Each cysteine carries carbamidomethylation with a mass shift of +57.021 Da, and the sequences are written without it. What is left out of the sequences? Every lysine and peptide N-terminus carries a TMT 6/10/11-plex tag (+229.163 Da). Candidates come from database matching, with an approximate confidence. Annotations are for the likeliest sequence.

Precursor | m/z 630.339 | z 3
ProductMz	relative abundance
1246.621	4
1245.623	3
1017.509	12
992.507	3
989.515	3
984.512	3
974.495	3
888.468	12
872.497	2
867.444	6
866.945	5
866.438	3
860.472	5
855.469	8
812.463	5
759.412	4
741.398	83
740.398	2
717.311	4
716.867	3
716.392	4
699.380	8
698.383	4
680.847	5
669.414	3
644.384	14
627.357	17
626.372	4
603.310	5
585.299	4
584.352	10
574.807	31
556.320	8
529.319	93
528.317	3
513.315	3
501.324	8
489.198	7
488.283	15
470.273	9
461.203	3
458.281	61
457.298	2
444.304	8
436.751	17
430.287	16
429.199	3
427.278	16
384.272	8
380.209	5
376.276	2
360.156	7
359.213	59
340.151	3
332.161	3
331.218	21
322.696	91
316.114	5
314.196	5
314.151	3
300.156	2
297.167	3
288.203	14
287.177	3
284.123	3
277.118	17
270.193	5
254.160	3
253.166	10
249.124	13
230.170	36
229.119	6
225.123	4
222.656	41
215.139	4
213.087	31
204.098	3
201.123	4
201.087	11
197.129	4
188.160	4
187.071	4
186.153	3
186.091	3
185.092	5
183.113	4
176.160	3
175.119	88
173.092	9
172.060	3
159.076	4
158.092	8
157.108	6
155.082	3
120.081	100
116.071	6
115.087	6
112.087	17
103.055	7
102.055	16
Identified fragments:
y_1 175.119
y_2 331.218
y_3 444.304
y_3 2+ 222.656
y_4 2+ 287.177
y_5 644.384
y_5 2+ 322.696
y_6 759.412
y_6 2+ 380.209
y_7 872.497
y_7 2+ 436.751
y_9 2+ 574.807
y_11 2+ 680.847
b_1 359.213
b_2 458.281
b_3 529.319
b_4 626.372
b_5 741.398
b_6 888.468
b_7 1017.509
b_9 1245.623
y_1-H2O 157.108
y_1-NH3 158.092
y_2-NH3 314.196
y_3-NH3 427.278
y_4-NH3 556.320
y_5-NH3 627.357
y_7-NH3 855.469
y_8-NH3 984.512
a_2 430.287
a_3 501.324
a_6 860.472
a_7 989.515
internal DA-CO 159.076
internal AE-CO 173.092
internal PD-CO 185.092
internal DA 187.071
internal AE 201.087
internal LD-CO 201.123
internal PD 213.087
internal LD 229.119
internal FE-CO 249.124
internal LR 270.193
internal FE 277.118
internal APD 284.123
internal LDA 300.156
internal DAE 316.114
internal PDF 360.156
internal ELDA 429.199
internal AELR 470.273
internal PDFE 489.198
internal PDFELD 717.311
imm E 102.055
imm R-NH3 112.087
imm F 120.081
tag ion 230.170
b_9 isotope 1246.621
Best hit: EVAPDFELDAELRR [99%]
Theoretical neutral mass: 1887.9893 Da | Explained intensity: 84% | Bond coverage: 13 of 13 | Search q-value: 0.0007 | Species: Mus musculus | Observed mass: 1887.995 Da | Order not shown by the fragments: none

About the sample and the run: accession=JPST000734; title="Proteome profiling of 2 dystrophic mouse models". Origin (species): Mus musculus. Recorded for this sample: strain: C57BL/6 background; material: tibialis anterior muscle; health: mixed: healthy and Duchenne muscular dystrophy models; time: 16 weeks of age; multiplexed genotypes: wild type, mdx, mdx52 (3 mice each); fraction: IEF fraction 29. The proteins had been digested by trypsin. Fragmentation: HCD; instrument: Q Exactive.